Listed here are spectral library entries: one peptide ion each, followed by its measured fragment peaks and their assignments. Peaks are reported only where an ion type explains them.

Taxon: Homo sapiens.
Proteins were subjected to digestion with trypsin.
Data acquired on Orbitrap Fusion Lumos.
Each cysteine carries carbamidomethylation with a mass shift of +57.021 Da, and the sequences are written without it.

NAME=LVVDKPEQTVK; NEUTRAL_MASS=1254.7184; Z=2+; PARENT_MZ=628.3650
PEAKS
129.102 Th, 85 (y1-H2O)
147.112 Th, 46 (y1)
185.164 Th, 100 (a2)
213.159 Th, 81 (b2)
475.283 Th, 21 (y4)
522.292 Th, 51 (y9^2+)
701.381 Th, 75 (y6)
829.484 Th, 19 (y7)
944.508 Th, 62 (y8)
1043.568 Th, 74 (y9)
//
Posterior probability: 99%

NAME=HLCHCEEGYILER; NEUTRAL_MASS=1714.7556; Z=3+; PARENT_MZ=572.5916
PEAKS
175.118 Th, 48 (y1)
221.090 Th, 11 (internal-GY)
223.154 Th, 25 (a2)
251.149 Th, 33 (b2)
274.623 Th, 14 (b4^2+)
290.079 Th, 11 (internal-CE)
298.097 Th, 15 (internal-CH)
304.161 Th, 11 (y2)
354.638 Th, 30 (b5^2+)
411.179 Th, 14 (b3)
417.245 Th, 47 (y3)
419.159 Th, 49 (b6^2+)
483.681 Th, 28 (b7^2+)
512.190 Th, 40 (b8^2+)
520.244 Th, 21 (a4)
530.328 Th, 51 (y4)
548.239 Th, 35 (b4)
566.585 Th, 13 (p-H2O^3+)
593.723 Th, 11 (b9^2+)
653.290 Th, 12 (y10^2+)
693.391 Th, 28 (y5)
750.412 Th, 100 (y6)
861.442 Th, 14 (y7-H2O)
879.457 Th, 75 (y7)
990.483 Th, 11 (y8-H2O)
1008.492 Th, 44 (y8)
1023.372 Th, 13 (b8)
1168.519 Th, 33 (y9)
//
Posterior probability: 99%

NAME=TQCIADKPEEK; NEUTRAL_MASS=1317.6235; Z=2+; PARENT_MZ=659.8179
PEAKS
129.102 Th, 30 (y1-H2O)
230.112 Th, 59 (b2)
502.243 Th, 46 (y4)
630.347 Th, 52 (y5)
650.823 Th, 57 (p-H2O^2+)
816.424 Th, 59 (y7)
929.485 Th, 56 (y8)
1089.523 Th, 100 (y9)
//
Posterior probability: 99%

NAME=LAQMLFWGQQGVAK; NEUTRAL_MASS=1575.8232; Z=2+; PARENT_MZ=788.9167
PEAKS
147.112 Th, 13 (y1)
157.134 Th, 10 (a2)
159.091 Th, 23 (W immonium)
185.128 Th, 15 (b2)
218.149 Th, 18 (y2)
313.186 Th, 65 (b3)
331.142 Th, 13 (internal-AQM)
373.188 Th, 8 (internal-QML)
374.240 Th, 19 (y4)
416.230 Th, 7 (a4)
444.227 Th, 21 (b4)
502.296 Th, 14 (y5)
557.312 Th, 10 (b5)
630.355 Th, 9 (y6)
687.376 Th, 64 (y7)
873.457 Th, 79 (y8)
1020.524 Th, 100 (y9)
1133.607 Th, 49 (y10)
1264.652 Th, 47 (y11)
//
Posterior probability: 99%